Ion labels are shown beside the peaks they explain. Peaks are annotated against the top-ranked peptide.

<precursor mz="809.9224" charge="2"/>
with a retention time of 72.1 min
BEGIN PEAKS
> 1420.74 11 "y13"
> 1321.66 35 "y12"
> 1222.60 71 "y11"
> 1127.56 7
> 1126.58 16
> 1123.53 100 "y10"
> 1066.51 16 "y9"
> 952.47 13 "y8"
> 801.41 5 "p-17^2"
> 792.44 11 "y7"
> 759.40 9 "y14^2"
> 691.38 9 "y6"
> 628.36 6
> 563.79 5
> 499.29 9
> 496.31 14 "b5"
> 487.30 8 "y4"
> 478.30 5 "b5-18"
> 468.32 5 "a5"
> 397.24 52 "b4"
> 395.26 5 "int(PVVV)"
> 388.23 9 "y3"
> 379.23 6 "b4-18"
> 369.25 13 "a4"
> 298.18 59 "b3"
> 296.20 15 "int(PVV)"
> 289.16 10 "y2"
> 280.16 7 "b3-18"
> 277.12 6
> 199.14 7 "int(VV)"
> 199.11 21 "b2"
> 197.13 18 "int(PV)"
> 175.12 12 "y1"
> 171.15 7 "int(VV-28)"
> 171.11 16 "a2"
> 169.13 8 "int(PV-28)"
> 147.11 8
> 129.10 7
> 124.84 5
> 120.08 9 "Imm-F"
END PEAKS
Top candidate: TPVVVGNC[+57.0215]TGFVVNR (prob. 0.99)
Modified residues: carbamidomethylation on C8
Chemical formula: C70H115N21O21S
Theoretical neutral mass: 1617.8297 Da
Precursor error: +0.3 ppm

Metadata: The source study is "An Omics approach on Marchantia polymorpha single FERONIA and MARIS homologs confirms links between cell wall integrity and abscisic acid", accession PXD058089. The sample analysed here came from Marchantia polymorpha. Conditions of this sample: run type: fraction series; material: thallus with rhizoids; pooled conditions: Tak-1, Tak-2, Mpfer-1, Mpmri-1; extract: strong cation exchange fractionation; fraction: SCX fraction 6. The proteins underwent trypsin digestion. Acquired on Q Exactive Plus with HCD.